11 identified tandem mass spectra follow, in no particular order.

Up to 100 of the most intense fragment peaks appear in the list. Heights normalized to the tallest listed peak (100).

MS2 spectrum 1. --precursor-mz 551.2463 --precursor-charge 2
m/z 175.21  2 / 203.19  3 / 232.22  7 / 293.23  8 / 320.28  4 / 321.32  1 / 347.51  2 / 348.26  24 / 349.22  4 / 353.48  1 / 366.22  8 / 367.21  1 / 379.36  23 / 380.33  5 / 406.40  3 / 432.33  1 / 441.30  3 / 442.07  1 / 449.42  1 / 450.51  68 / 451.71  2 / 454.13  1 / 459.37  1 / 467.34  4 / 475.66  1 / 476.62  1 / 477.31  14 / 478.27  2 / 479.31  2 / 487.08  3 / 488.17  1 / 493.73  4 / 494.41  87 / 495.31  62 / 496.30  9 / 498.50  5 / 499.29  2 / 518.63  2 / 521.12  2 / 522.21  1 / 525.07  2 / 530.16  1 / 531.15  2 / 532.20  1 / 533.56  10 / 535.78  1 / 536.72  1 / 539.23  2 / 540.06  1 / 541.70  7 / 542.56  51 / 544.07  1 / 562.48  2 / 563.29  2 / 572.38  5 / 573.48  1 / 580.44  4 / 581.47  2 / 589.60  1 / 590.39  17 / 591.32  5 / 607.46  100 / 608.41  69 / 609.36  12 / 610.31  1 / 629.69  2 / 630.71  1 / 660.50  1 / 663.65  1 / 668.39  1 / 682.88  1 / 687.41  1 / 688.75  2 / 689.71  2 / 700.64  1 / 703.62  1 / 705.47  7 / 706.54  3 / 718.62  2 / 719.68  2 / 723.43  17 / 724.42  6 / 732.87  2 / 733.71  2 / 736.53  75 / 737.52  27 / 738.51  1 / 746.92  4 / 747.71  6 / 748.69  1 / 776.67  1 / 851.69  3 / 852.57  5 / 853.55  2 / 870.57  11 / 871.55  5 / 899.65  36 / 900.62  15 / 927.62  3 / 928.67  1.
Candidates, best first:
#1 DSYELDFGR - confident
Precursor error: +0.5 ppm; Cleavages seen: 7 of 8; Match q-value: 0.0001; Residues the ladder does not order: D1-S2
Fragment annotation:
b2: 203.19
y2: 232.22
b3-18: 348.26
b3: 366.22
b3+i: 367.21
y3: 379.36
y3+i: 380.33
y7(2+): 450.51
a4: 467.34
b4-18 or y4-17: 477.31
y4: 494.41
parent-18(2+): 542.56
a5: 580.44
b5-18 or y5-17: 590.39
y5: 607.46
b6-18: 705.47
b6-18+i: 706.54
b6: 723.43
b6+i: 724.42
y6: 736.53
y6+i: 737.52
b7-18: 852.57
b7-18+i: 853.55
b7: 870.57
b7+i: 871.55
y7: 899.65
y7+i: 900.62
b8: 927.62
b8+i: 928.67

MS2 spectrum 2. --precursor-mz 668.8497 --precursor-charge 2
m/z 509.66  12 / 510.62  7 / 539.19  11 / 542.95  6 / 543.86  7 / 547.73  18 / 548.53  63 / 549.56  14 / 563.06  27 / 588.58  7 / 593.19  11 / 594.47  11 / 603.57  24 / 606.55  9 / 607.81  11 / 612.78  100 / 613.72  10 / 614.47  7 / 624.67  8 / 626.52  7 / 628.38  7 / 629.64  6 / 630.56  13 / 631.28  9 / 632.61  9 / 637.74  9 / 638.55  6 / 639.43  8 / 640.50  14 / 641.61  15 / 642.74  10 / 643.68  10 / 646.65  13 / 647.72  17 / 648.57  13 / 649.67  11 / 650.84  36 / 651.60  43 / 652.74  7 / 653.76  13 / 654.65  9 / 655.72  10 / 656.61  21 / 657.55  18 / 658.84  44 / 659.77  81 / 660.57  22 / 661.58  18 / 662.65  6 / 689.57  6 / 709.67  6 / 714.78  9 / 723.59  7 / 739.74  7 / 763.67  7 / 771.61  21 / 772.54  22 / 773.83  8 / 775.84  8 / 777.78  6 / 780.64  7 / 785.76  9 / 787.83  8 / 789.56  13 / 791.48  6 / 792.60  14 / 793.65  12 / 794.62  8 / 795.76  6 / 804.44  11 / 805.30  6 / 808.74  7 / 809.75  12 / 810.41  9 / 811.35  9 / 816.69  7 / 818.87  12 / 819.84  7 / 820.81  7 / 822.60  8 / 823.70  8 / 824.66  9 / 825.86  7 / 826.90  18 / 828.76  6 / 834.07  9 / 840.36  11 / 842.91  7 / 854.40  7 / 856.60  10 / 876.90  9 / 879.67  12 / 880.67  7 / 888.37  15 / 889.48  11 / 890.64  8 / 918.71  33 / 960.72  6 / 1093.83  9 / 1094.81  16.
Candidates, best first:
#1 EITNSMLPLYR - fairly confident
Precursor error: -0.6 ppm; Cleavages seen: 4 of 10; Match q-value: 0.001; Residues the ladder does not order: E1-I2, T3-N4, M6-L7, P8-R11
Fragment annotation:
y4: 548.53
y4+i: 549.56
parent-18(2+): 659.77
b7-18: 771.61
b7-17: 772.54
b7: 789.56
y6: 792.60
y7: 879.67
y7+i: 880.67
y9: 1094.81

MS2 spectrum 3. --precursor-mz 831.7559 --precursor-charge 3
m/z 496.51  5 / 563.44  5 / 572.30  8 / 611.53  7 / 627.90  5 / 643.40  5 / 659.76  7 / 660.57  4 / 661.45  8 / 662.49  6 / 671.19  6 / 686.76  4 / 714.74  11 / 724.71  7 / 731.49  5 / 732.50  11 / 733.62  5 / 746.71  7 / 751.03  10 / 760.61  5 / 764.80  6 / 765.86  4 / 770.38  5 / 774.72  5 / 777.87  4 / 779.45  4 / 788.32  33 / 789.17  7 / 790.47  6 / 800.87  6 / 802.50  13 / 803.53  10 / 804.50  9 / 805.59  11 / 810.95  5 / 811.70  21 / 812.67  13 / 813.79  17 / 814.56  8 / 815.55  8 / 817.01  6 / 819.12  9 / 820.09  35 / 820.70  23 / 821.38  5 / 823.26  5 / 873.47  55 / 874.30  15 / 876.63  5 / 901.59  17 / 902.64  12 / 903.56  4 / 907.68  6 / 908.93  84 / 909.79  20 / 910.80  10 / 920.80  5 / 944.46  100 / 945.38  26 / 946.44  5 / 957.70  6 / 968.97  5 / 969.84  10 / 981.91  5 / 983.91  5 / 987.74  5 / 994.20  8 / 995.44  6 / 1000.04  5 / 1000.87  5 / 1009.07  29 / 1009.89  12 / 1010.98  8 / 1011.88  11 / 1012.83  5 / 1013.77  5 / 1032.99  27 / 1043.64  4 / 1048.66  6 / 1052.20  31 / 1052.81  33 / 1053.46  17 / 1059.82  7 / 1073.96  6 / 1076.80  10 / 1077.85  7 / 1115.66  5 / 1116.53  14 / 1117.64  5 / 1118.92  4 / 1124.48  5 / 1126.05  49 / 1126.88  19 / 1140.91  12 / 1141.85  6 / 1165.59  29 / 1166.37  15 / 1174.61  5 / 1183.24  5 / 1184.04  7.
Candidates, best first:
#1 QDFSEAAAVFSSLETVSLDHLVK - confident
Precursor error: +1.0 ppm; Cleavages seen: 14 of 22; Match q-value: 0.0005; Residues the ladder does not order: Q1-D2, S4-E5, S11-L13, T15-V16, H20-K23
Fragment annotation:
y4: 496.51
y5: 611.53
y13(2+): 714.74
y6: 724.71
b7-17: 732.50
b7-17+i: 733.62
y21(3+): 751.03
y14(2+): 788.32
b8-18: 802.50
y7: 811.70
y7+i: 812.67
b8: 820.70
y16(2+): 873.47
b9-18: 901.59
b9-18+i: 902.64
y17(2+): 908.93
y18(2+): 944.46
y9: 1011.88
y9+i: 1012.83
y20(2+): 1052.20
y21(2+): 1126.05
y10: 1140.91
y10+i: 1141.85

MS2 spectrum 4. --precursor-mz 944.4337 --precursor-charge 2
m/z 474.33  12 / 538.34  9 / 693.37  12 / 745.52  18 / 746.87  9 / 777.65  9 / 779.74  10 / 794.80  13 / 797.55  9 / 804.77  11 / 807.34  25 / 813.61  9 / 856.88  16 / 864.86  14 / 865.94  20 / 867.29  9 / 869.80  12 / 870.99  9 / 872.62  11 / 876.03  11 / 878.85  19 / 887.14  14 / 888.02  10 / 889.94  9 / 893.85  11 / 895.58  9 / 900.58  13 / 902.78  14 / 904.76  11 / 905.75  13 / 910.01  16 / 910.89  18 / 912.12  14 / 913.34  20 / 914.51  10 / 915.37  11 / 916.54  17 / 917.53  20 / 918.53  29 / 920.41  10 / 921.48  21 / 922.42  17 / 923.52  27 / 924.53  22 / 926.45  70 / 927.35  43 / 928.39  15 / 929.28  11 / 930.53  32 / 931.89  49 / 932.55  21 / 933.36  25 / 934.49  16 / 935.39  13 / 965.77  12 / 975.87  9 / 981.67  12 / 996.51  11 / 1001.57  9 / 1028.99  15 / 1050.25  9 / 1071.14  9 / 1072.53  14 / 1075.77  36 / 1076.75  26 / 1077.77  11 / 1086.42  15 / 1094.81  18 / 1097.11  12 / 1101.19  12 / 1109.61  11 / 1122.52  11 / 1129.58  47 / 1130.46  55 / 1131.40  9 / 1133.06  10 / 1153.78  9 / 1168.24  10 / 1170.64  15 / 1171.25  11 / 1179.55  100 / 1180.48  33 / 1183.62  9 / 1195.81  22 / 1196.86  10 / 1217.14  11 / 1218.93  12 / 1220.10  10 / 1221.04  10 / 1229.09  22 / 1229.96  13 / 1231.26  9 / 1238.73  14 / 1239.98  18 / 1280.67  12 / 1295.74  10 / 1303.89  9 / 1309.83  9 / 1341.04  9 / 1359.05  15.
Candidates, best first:
#1 ASHSFYTEFQDTGLER - fairly confident
Precursor error: +4.9 ppm; Cleavages seen: 3 of 15; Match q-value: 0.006; Residues the ladder does not order: A1-Y6, T7-E8, F9-T12, G13-R16
Fragment annotation:
y4: 474.33
b6: 693.37
b8: 923.52

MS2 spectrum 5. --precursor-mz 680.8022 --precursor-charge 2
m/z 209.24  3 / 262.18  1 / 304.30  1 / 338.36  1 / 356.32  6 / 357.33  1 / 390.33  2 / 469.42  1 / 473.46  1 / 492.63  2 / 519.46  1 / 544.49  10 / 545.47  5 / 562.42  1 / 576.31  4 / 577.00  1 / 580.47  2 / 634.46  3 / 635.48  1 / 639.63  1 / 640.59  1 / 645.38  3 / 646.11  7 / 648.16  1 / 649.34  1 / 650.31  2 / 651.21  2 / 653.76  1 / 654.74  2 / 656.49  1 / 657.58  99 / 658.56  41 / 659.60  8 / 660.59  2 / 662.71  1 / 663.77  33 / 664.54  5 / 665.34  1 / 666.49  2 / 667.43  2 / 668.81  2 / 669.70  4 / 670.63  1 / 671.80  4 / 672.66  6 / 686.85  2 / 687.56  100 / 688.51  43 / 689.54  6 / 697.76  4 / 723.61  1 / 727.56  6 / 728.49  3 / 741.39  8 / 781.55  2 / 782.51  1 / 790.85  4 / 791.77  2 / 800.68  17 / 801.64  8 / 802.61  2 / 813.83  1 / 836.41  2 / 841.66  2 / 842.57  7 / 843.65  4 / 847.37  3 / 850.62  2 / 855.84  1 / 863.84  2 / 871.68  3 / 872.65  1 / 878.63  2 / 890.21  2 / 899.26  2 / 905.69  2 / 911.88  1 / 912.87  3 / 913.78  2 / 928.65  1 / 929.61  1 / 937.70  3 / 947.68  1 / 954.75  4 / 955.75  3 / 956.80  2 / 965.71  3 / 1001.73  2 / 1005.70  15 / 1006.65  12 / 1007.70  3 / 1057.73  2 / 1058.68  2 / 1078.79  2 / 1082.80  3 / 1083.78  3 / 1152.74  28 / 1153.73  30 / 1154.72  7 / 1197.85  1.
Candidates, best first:
#1 AHFYDFFEER - fairly confident
Precursor error: +1.1 ppm; Cleavages seen: 5 of 9; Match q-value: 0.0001; Residues the ladder does not order: A1-H2, F6-E8, E9-R10
Fragment annotation:
b2: 209.24
b3: 356.32
b3+i: 357.33
b5: 634.46
b5+i: 635.48
y5: 727.56
y5+i: 728.49
y6: 842.57
y6+i: 843.65
y7: 1005.70
y7+i: 1006.65
b8: 1057.73
y8: 1152.74

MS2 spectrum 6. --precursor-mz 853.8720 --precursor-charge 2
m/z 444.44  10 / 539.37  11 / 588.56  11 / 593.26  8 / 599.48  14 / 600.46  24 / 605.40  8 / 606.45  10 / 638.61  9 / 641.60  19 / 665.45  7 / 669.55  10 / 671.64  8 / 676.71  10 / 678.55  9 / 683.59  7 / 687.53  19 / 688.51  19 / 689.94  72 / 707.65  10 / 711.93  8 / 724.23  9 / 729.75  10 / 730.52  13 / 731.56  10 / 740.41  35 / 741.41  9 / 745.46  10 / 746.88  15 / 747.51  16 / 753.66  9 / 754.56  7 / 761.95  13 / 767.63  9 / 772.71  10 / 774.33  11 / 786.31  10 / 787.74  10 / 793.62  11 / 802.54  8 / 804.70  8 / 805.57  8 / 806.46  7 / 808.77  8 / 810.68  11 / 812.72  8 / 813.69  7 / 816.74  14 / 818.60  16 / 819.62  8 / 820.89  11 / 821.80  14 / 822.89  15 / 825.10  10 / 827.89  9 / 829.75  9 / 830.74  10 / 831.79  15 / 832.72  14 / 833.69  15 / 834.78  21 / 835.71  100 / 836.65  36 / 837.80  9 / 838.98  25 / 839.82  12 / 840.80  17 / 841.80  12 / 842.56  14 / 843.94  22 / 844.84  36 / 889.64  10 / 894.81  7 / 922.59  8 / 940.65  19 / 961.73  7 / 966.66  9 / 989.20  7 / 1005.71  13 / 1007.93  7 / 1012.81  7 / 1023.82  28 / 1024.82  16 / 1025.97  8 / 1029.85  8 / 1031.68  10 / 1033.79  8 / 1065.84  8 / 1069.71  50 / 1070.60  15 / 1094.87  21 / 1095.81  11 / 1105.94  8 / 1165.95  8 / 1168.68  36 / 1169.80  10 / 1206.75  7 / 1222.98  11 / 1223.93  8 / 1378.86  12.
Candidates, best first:
#1 VDNPIVEM(+15.99)DGDEMAR - fairly confident
Precursor error: +0.4 ppm; Cleavages seen: 8 of 14; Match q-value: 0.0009; Residues the ladder does not order: D2-N3, G10-R15
Fragment annotation:
b5: 539.37
b6: 638.61
y11(2+): 641.60
y6: 678.55
y12(2+): 689.94
b7: 767.63
y7: 793.62
y14(2+): 804.70
parent-18(2+): 844.84
y8: 940.65
b9-17: 1012.81
b9: 1029.85
y9: 1069.71
y9+i: 1070.60
y10: 1168.68
y10+i: 1169.80
y12: 1378.86

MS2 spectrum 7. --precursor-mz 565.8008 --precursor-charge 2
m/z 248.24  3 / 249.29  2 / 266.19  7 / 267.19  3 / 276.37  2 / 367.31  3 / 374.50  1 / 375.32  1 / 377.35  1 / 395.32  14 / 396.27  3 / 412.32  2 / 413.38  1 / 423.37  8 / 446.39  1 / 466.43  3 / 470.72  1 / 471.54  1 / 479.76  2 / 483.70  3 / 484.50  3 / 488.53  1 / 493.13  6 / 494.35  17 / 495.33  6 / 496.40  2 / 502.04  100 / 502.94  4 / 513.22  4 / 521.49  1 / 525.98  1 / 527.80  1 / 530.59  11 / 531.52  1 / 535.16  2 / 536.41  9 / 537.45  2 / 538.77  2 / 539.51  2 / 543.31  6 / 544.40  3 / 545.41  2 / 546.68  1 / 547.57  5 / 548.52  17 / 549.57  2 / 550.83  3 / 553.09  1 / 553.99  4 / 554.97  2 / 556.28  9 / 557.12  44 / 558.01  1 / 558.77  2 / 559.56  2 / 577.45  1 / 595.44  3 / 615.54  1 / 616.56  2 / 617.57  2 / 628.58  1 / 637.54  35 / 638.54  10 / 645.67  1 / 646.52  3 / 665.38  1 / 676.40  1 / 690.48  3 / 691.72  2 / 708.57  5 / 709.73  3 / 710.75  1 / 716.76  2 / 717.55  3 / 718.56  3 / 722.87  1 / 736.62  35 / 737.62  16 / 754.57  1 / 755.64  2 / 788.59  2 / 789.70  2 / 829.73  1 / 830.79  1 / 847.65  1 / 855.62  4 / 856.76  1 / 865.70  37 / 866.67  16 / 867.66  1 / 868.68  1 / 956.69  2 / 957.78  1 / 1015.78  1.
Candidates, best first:
#1 AGHEVTLFTR - confident
Precursor error: -0.8 ppm; Cleavages seen: 9 of 9; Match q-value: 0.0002; Residues the ladder does not order: none
Fragment annotation:
b3-18: 248.24
b3: 266.19
a4: 367.31
b4: 395.32
b4+i: 396.27
y3: 423.37
a5: 466.43
b5: 494.35
b5+i: 495.33
y8(2+): 502.04
y9(2+): 530.59
y4: 536.41
y4+i: 537.45
parent-18(2+): 557.12
b6: 595.44
y5: 637.54
y5+i: 638.54
b7-18: 690.48
b7: 708.57
b7+i: 709.73
y6-18: 718.56
y6: 736.62
y6+i: 737.62
b8: 855.62
b8+i: 856.76
y7: 865.70
y7+i: 866.67
b9: 956.69
b9+i: 957.78

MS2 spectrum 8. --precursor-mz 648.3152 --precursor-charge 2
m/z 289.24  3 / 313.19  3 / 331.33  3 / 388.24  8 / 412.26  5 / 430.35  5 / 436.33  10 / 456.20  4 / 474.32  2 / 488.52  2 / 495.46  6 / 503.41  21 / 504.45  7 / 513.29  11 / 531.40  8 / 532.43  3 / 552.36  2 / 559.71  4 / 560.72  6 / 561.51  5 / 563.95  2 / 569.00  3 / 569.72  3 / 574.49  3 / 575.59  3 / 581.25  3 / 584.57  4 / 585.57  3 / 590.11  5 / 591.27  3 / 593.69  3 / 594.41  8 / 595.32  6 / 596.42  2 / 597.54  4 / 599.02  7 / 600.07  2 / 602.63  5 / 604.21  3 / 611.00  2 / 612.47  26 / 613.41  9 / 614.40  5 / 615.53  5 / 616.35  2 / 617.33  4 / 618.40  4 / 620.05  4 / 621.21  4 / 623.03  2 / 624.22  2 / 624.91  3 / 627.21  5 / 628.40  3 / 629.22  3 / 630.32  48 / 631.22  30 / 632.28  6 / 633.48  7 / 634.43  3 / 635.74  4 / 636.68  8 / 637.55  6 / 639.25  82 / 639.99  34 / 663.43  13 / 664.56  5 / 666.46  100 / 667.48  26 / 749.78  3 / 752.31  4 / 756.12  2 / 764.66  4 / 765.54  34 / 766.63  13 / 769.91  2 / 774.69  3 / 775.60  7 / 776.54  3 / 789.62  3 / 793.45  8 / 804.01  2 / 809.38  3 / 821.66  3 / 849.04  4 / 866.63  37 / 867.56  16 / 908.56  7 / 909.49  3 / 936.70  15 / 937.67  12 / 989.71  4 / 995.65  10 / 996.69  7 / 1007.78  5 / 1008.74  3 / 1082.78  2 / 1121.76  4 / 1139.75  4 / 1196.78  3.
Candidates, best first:
#1 VGGSETVYDVNR - confident
Precursor error: +0.4 ppm; Cleavages seen: 9 of 11; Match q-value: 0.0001; Residues the ladder does not order: G3-S4, N11-R12
Fragment annotation:
y2: 289.24
y3: 388.24
b5-18: 412.26
b5: 430.35
y4: 503.41
y4+i: 504.45
b6-18: 513.29
b6: 531.40
b6+i: 532.43
b7-18: 612.47
b7-18+i: 613.41
b7: 630.32
parent-18(2+): 639.25
y5: 666.46
y5+i: 667.48
y6: 765.54
y6+i: 766.63
b8-18: 775.60
b8-18+i: 776.54
b8: 793.45
y7: 866.63
y7+i: 867.56
b9: 908.56
b9+i: 909.49
y8: 995.65
y8+i: 996.69
y10: 1139.75
y11: 1196.78

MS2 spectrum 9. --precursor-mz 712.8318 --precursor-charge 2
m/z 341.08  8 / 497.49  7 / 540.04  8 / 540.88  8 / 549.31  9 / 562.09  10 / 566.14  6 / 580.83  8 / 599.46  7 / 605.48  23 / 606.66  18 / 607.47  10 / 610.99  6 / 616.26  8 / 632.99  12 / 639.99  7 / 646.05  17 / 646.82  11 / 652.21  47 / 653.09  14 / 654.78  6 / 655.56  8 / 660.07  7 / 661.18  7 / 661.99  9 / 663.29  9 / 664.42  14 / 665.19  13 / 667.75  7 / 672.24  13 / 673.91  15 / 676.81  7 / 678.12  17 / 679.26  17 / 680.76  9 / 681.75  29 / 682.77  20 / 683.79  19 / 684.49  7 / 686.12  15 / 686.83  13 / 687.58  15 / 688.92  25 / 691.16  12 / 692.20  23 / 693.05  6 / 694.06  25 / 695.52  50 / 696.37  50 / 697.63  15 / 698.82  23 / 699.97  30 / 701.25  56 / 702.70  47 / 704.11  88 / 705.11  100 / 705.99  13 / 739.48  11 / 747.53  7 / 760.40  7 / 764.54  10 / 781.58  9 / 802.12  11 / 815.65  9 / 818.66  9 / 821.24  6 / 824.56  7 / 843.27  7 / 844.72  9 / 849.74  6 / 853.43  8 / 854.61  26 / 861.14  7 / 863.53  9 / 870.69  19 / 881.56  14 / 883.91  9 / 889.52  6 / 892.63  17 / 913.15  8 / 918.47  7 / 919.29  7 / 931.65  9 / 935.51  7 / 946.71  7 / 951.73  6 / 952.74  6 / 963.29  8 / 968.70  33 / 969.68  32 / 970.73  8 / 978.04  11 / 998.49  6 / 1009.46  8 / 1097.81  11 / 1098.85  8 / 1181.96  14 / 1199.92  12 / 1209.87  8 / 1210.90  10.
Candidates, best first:
#1 SQIQSYHENYR - fairly confident
Precursor error: +0.7 ppm; Cleavages seen: 3 of 10; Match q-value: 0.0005; Residues the ladder does not order: S1-Q2, I3-Q4, Y6-R11
Fragment annotation:
y9(2+): 605.48
parent-18(2+): 704.11
y6: 881.56
y7: 968.70

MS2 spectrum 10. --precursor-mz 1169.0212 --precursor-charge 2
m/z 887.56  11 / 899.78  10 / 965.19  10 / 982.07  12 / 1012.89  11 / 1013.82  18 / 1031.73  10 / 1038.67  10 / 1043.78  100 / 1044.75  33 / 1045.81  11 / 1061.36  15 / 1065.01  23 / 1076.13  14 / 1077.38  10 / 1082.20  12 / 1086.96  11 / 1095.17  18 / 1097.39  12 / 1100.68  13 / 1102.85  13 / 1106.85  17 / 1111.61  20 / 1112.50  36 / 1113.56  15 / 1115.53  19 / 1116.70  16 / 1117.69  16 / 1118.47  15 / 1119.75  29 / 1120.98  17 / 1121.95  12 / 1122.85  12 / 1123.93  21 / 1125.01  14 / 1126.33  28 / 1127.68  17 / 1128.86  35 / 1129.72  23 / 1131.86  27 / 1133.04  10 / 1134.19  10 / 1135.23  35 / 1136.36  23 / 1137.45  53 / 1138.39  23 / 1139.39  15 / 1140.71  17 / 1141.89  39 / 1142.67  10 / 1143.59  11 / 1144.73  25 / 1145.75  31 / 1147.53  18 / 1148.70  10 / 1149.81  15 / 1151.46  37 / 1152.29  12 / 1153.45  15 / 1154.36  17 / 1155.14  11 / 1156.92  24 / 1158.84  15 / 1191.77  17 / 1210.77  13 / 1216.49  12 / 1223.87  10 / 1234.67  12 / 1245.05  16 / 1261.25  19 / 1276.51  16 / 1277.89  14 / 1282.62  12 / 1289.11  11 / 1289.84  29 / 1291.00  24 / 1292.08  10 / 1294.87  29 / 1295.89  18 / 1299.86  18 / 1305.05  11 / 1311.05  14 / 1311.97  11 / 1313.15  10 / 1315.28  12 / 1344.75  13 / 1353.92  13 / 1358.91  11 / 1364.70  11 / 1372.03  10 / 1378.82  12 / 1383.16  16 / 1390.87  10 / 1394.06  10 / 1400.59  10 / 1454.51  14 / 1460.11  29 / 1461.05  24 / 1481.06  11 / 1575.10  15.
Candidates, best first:
#1 M(+15.99)SNVSDLDGLMDPAAYEEHVK - fairly confident
Precursor error: -0.9 ppm; Cleavages seen: 4 of 20; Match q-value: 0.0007; Residues the ladder does not order: M1-L7, D8-L10, P13-K21
Fragment annotation:
y9: 1043.78
y9+i: 1044.75
y10: 1158.84
y11: 1289.84
y11+i: 1291.00
b12: 1294.87
b12+i: 1295.89
y14: 1575.10

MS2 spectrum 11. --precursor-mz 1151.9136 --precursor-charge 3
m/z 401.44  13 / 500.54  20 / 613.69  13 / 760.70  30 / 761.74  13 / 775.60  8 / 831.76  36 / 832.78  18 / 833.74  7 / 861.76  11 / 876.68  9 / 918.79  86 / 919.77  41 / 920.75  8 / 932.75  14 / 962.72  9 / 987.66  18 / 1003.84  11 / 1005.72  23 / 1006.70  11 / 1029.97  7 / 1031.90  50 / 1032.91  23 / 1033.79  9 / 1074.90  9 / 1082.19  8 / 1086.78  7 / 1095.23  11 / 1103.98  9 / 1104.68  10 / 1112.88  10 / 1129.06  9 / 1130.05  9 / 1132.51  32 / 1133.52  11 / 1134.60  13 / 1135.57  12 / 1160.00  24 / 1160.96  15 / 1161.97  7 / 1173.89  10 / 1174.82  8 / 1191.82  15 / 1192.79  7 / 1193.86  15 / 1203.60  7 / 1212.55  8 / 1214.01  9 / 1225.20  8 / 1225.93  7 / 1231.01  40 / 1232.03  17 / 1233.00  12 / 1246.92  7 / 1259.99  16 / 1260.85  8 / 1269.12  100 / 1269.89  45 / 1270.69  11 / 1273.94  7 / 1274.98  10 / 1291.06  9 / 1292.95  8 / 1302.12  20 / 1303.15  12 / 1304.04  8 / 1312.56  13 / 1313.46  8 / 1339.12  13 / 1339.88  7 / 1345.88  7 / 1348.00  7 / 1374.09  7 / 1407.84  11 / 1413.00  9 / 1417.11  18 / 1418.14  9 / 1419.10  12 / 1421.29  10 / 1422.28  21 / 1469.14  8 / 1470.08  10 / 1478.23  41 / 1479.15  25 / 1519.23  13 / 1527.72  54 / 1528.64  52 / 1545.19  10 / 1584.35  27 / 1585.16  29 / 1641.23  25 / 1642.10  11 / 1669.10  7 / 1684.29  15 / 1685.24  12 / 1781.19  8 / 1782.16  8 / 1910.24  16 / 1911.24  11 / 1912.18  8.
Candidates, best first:
#1 TDLTSEQTESVTDM(+15.99)LLEGADAAQISAFLVLLR - confident
Precursor error: -1.2 ppm; Cleavages seen: 19 of 31; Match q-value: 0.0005; Residues the ladder does not order: T1-Q7, S10-V11, M14-L16, G18-A19, L30-R32
Fragment annotation:
y3: 401.44
y4: 500.54
y5: 613.69
y6: 760.70
y6+i: 761.74
b7: 775.60
y7: 831.76
y7+i: 832.78
b8: 876.68
y8: 918.79
y8+i: 919.77
b9-18: 987.66
b9: 1005.72
b9+i: 1006.70
y9: 1031.90
y9+i: 1032.91
b21(2+): 1112.88
y21(2+): 1132.51
y10: 1160.00
y10+i: 1160.96
b11: 1191.82
b11+i: 1192.79
y11: 1231.01
y11+i: 1232.03
b24-18(2+): 1259.99
b12: 1292.95
y12: 1302.12
y12+i: 1303.15
b25(2+): 1312.56
b26(2+): 1348.00
b13: 1407.84
y13: 1417.11
y13+i: 1418.14
b27(2+): 1421.29
y14-18: 1470.08
b29(2+): 1527.72
y15: 1545.19
b16: 1781.19
b16+i: 1782.16

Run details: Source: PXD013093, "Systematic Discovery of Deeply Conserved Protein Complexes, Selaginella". Sample source (organism): Selaginella moellendorffii. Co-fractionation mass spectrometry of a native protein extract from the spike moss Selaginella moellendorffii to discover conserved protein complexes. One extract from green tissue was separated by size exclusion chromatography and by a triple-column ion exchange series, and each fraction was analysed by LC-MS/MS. The proteins had been digested by trypsin. The peptides were measured on Orbitrap Fusion Lumos. Fragment m/z values are accurate only to about 0.5.